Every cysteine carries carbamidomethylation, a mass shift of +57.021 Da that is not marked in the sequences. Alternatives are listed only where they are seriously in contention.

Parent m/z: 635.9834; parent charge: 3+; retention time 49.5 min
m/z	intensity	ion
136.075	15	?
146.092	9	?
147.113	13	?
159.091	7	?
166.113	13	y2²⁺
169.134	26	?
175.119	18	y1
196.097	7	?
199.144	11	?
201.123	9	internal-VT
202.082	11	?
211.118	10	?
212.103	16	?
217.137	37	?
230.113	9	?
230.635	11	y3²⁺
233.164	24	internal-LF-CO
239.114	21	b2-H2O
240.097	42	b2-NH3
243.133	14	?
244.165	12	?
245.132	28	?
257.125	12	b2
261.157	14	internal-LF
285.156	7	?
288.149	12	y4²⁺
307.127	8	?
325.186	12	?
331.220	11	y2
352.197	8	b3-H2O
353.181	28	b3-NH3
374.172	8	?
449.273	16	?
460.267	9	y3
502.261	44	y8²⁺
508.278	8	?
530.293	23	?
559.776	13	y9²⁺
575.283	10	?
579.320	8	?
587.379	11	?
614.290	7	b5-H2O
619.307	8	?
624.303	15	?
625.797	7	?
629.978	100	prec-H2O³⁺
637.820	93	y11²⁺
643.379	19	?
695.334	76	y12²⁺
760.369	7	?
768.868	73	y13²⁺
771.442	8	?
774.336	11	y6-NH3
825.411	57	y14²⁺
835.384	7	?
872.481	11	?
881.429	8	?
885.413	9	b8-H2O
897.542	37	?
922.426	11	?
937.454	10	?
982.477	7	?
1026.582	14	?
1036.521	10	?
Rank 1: QQLFDGVDLVTDDERR 0.99
Modified residues: none | Chemical formula: C80H128N24O30 | Species: Psylliodes chrysocephalus | Measured neutral mass: 1904.928 Da | Order taken from the database: G6-V7, L9-D12

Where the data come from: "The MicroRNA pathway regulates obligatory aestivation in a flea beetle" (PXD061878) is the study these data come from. Organism: Psylliodes chrysocephalus. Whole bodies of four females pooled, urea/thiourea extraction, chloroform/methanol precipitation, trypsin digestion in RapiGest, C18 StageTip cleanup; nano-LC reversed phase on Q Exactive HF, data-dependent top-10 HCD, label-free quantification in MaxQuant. Sample conditions: material: whole body, adult females (pool of 4). Digestion of the proteins employed trypsin. Which fragmentation method? HCD.